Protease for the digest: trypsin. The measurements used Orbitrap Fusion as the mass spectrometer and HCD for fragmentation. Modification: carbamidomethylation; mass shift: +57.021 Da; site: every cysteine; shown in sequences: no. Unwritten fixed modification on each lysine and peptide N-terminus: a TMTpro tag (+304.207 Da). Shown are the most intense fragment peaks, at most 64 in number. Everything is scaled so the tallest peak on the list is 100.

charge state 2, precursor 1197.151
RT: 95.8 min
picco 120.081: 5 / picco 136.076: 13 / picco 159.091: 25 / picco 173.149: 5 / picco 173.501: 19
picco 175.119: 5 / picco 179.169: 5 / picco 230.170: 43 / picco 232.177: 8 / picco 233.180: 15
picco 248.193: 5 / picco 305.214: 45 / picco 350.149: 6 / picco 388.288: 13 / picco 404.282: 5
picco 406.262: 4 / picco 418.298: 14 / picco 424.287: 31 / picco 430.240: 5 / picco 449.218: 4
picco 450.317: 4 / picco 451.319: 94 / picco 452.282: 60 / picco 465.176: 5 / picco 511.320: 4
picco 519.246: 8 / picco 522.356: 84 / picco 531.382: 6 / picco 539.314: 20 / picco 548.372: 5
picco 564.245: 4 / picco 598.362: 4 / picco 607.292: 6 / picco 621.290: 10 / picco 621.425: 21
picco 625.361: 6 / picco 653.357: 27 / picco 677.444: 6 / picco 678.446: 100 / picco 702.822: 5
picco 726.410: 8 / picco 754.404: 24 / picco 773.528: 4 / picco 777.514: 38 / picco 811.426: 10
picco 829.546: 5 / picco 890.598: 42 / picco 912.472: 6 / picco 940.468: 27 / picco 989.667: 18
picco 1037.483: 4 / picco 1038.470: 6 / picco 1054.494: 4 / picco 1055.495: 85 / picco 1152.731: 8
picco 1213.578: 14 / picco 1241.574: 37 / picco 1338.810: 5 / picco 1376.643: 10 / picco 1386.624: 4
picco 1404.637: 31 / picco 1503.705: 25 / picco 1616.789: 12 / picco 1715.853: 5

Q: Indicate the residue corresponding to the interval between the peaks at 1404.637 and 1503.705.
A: Between the peaks lies a gap of 99.068, matching valine (V), for which the residue mass is 99.068.

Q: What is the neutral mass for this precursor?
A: Evaluating 2 × (m/z − 1.00728) gives 2392.287 Da.

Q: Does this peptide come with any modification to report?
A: None.

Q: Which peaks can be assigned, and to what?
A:
120.081 → imm. F
136.076 → imm. Y
159.091 → imm. W
305.214 → whole tag
350.149 → internal WY
424.287 → a1
449.218 → internal WYV
451.319 → y1
452.282 → b1
465.176 → internal DWY
511.320 → a2
522.356 → y2
539.314 → b2
564.245 → internal DWYV
621.425 → y3
625.361 → a3
653.357 → b3
678.446 → y4
726.410 → a4
754.404 → b4
777.514 → y5
811.426 → b5
890.598 → y6
912.472 → a6
940.468 → b6
989.667 → y7
1037.483 → b7-H2O
1038.470 → b7-NH3
1055.495 → b7
1152.731 → y8
1213.578 → a8
1241.574 → b8
1338.810 → y9
1376.643 → a9
1386.624 → b9-H2O
1404.637 → b9
1503.705 → b10
1616.789 → b11
1715.853 → b12

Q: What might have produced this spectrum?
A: FSNTGEDWYVLVGVAK
Match probability: 0.99

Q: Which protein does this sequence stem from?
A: Splicing factor 3B subunit 3 (Sf3b3, E9PT66), residues 896 to 911; the same sequence is also encoded elsewhere (other genes: 1).

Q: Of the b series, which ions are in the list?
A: b1, b2, b3, b4, b5, b6, b7, b8, b9, b10, b11 and b12.